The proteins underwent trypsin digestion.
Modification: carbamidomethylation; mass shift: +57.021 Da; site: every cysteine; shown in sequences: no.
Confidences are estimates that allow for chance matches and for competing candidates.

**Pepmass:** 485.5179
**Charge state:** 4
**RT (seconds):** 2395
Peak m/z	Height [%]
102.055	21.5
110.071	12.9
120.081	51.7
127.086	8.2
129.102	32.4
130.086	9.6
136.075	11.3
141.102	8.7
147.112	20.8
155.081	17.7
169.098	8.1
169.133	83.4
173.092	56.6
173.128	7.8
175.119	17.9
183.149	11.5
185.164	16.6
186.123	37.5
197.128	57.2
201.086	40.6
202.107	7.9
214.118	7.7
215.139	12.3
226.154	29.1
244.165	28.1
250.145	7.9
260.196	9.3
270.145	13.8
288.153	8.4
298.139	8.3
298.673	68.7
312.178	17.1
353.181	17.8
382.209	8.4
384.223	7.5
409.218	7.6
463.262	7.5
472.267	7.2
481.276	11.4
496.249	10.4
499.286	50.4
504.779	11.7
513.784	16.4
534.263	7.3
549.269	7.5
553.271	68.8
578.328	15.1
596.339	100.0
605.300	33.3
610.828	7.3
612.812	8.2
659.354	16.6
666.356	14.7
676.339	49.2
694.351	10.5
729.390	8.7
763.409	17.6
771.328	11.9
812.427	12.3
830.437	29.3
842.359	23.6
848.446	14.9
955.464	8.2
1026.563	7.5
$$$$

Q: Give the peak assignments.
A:
147.11  y(1)
244.17  y(2)
499.29  y(5)
250.15  y(5)^2
596.34  y(6)
298.67  y(6)^2
610.83  y(12)^2
659.35  y(13)^2
201.09  b(2)
298.14  b(3)
848.45  b(17)^2
129.10  y(1)-H2O
130.09  y(1)-NH3
226.15  y(2)-H2O
384.22  y(4)-H2O
578.33  y(6)-H2O
763.41  y(15)-NH3^2
173.09  a(2)
270.15  a(3)
353.18  internal PPGT
102.06  immonium E

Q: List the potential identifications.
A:
1) AEPVPKPPPETTVPPGTPK [99%]

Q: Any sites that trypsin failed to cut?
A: There are none.